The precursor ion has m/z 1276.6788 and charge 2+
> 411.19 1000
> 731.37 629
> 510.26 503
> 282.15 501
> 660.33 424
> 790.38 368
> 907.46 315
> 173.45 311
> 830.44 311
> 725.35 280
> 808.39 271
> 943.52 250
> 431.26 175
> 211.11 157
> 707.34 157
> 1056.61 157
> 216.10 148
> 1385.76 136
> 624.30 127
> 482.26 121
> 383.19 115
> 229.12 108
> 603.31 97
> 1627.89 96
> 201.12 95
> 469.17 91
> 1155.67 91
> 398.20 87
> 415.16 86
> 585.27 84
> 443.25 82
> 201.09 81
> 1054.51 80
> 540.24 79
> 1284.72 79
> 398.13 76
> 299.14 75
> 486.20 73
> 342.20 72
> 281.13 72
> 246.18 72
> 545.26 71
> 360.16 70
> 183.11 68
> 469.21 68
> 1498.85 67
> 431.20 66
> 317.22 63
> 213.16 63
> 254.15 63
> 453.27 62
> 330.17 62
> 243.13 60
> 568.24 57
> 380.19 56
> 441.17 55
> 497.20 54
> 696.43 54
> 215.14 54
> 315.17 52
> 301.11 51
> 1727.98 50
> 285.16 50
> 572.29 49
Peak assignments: 411.19 is b4, 731.37 is y8, 510.26 is b5, 282.15 is b3, 660.33 is y7, 907.46 is b9-H2O, 830.44 is y9, 725.35 is b7, 808.39 is b8-H2O, 943.52 is y10, 431.26 is y4, 211.11 is b2, 707.34 is b7-H2O, 1056.61 is y11, 216.10 is int(NT), 1385.76 is y14, 624.30 is b6, 482.26 is a5, 383.19 is a4, 229.12 is int(EV), 603.31 is y6, 1627.89 is y16, 201.12 is int(TV), 1155.67 is y12, 443.25 is int(TVEL), 201.09 is int(AE), 1054.51 is b10, 1284.72 is y13, 342.20 is int(VEL), 246.18 is y2, 183.11 is a2, 1498.85 is y15, 317.22 is y3, 213.16 is int(VL), 254.15 is a3, 330.17 is int(TVE), 243.13 is int(EL), 215.14 is int(LT), 315.17 is int(VNT), 301.11 is int(DNA), 285.16 is int(NAV)
Putative peptide: LN[Ammonia-loss]AEVNTTVELTEVLLVAGGDNAVK
ID confidence: favoured, 75%
Runners-up: anything else [outside chance, 25%]

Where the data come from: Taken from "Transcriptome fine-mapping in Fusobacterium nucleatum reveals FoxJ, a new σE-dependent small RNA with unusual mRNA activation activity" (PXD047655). The sample was prepared from Fusobacterium nucleatum subsp. nucleatum ATCC 23726. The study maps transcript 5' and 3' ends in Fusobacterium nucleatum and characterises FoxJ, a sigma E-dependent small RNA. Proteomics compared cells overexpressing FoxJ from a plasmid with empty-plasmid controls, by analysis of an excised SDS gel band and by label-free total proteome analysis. The sample: strain: ATCC 23726; material: cells; genome: NZ_CP028109.1. Proteins were digested with trypsin. The instrument in this experiment was Orbitrap Fusion; ions were fragmented by HCD.